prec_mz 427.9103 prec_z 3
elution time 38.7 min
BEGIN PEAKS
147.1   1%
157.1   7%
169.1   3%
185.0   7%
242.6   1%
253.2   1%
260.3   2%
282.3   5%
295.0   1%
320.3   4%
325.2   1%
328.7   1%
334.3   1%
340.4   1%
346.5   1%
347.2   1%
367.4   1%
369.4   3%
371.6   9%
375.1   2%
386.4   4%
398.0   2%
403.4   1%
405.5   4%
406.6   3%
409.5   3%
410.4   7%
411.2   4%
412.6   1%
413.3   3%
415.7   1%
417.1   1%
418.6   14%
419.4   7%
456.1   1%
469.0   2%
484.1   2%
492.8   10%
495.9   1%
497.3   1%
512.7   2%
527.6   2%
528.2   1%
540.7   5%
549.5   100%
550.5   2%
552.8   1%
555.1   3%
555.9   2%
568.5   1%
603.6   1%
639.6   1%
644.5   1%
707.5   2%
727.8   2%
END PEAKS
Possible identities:
* ILADAAAEGVPVR | 0.90
Modified residues: none | Elemental formula: C56H96N16O18 | Theoretical neutral mass: 1280.7089 Da | Protein: Protein YIF1B (YIF1B, Q5BJH7) | Taxon: Homo sapiens | Neutral mass: 1280.709 Da | Order not fixed by the main ion series: I1-A3, A5-V10, P11-R13
Annotated peaks:
  371.6 y3
  492.8 y10++
  413.3 b4
  369.4 b8-H2O++

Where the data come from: Organism(s): Homo sapiens. Conditions of this sample: strain: PC-3; material: cells; health: lung adenocarcinoma. Peptides were produced with trypsin as the protease. Note that the data were acquired on LTQ Orbitrap with CID fragmentation. MS2 resolution: low (0.5 m/z tolerance).